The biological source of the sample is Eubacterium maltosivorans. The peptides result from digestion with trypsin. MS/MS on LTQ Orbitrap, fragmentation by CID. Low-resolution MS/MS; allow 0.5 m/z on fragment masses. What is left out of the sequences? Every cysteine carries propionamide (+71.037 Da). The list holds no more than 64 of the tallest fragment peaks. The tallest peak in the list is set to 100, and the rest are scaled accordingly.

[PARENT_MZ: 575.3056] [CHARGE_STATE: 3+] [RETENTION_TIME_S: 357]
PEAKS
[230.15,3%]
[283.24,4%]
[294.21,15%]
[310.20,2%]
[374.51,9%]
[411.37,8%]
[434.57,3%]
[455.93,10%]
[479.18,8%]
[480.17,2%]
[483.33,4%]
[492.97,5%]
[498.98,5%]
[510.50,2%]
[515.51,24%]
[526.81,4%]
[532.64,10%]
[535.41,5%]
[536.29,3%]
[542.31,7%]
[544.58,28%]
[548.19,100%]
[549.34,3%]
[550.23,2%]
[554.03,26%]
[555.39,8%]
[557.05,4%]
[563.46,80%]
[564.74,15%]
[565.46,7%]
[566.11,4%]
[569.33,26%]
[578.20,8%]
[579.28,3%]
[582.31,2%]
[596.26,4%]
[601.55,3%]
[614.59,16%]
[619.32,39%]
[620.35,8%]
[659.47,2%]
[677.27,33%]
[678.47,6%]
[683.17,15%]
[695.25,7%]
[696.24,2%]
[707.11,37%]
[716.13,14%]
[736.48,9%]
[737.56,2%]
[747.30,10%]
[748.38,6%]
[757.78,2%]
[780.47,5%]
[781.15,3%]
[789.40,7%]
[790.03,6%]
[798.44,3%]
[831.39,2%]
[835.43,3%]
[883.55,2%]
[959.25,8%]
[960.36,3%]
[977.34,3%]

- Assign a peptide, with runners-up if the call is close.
  ETEHVVPGKKPVEM(+15.99)K
Assignment confidence: near certain, 99%

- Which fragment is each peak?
  294.21 (y2); 374.51 (y6²⁺); 455.93 (y12³⁺); 479.18 (b4-H2O); 480.17 (b4-H2O iso1); 515.51 (y9²⁺); 532.64 (y14³⁺); 544.58 (b10-H2O²⁺); 564.74 (y10²⁺); 569.33 (precursor-H2O³⁺); 578.20 (b5-H2O); 579.28 (b5-H2O iso1); 596.26 (b5); 614.59 (y11²⁺); 619.32 (y5); 620.35 (y5 iso1); 677.27 (b6-H2O); 683.17 (y12²⁺); 695.25 (b6); 696.24 (b6 iso1); 707.11 (b13-H2O²⁺); 716.13 (b13²⁺); 747.30 (y6 or y13²⁺)

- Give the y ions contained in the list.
  y2, y5, y6, y9, y10, y11, y12 and y14.